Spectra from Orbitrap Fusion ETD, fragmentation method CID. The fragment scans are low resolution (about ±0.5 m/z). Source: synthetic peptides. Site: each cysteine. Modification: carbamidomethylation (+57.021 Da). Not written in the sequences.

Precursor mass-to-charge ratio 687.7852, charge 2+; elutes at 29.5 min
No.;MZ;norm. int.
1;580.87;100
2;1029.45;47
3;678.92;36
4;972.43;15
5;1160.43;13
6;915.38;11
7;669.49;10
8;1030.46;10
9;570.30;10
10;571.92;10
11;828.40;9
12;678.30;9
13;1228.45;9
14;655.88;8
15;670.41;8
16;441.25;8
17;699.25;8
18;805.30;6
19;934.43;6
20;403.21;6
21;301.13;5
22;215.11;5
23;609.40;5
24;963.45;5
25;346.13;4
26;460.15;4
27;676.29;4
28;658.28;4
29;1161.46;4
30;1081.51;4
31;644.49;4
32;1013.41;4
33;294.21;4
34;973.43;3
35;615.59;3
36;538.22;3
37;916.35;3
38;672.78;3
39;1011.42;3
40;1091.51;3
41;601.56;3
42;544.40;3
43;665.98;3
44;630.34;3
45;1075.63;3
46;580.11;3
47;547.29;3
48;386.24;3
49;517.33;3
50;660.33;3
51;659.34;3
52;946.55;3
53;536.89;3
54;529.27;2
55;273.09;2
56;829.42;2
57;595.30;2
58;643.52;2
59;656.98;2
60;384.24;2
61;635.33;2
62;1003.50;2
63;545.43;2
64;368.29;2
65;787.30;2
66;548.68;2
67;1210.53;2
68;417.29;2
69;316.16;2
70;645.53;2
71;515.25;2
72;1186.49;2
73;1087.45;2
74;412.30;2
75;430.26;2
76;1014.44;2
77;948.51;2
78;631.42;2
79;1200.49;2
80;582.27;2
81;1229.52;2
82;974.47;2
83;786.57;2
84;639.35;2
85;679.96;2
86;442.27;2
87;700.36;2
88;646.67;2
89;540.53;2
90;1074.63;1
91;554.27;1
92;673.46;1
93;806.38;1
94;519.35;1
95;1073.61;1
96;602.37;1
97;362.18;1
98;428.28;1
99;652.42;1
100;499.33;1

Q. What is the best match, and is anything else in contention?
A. DVMGGSEEEFM(ox)K
Match confidence: near certain
Also possible: nothing close

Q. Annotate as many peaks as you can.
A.
294.21	y2 +M(ox)K
441.25	y3 +F
570.30	y4 +E
699.25	y5 +E
828.40	y6 +E
915.38	y7 +S
972.43	y8 +G
1029.45	y9 +G
1160.43	y10 +M
580.87	y10²⁺
630.34	y11²⁺ +V
215.11	b2 +DV
346.13	b3 +M
403.21	b4 +G
460.15	b5 +G
547.29	b6 +S
676.29	b7 +E
805.30	b8 +E
934.43	b9 +E
1081.51	b10 +F
1228.45	b11 +M(ox)
1011.42	y9-H2O
571.92	y10-H2O²⁺
529.27	b6-H2O
658.28	b7-H2O
678.92	precursor-H2O²⁺
700.36	y5 isotope
806.38	b8 isotope
829.42	y6 isotope
973.43	y8 isotope
1030.46	y9 isotope
1161.46	y10 isotope
1229.52	b11 isotope